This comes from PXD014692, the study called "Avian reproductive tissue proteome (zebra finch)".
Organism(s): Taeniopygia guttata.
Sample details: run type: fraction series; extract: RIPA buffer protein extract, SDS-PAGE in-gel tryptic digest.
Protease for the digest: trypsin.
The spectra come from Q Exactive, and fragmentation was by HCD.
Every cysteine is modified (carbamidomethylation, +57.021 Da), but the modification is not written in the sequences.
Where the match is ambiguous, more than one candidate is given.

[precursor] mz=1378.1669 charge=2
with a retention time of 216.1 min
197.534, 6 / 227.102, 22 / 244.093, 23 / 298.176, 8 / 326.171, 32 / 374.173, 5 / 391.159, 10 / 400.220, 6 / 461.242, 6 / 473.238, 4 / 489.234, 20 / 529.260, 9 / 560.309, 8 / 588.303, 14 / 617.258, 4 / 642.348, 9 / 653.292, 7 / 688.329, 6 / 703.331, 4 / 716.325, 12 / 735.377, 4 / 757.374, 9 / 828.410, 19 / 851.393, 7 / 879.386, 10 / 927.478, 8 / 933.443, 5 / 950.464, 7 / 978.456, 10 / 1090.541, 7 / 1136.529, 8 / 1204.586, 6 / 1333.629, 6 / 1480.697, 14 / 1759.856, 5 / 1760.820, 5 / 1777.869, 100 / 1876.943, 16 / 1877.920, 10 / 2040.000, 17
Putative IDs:
* DQFPEVYVPTVFENYVADIEVD[-18.0106]GK	85%
Modifications: dehydration on D22 | Elemental formula: C128H183N27O41 | Calculated monoisotopic mass: 2754.3065 Da | Error: +4.6 ppm | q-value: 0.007 | Observed mass: 2754.319 Da
Ion assignments: y4 at 400.220, y5 at 529.260, y6 at 642.348, y7 at 757.374, y8 at 828.410, y9 at 927.478, y10 at 1090.541, y11 at 1204.586, y12 at 1333.629, y13 at 1480.697, y16 at 1777.869, y17 at 1876.943, y18 at 2040.000, b2 at 244.093, b3 at 391.159, b5 at 617.258, b6 at 716.325, b7 at 879.386, b8 at 978.456, y16-H2O at 1759.856, a6 at 688.329, a7 at 851.393, a8 at 950.464, int PE at 227.102, int VPT at 298.176, int PEV at 326.171, int FPE at 374.173, int YVPT at 461.242, int FPEV at 473.238, int PEVY at 489.234, int PEVYV at 588.303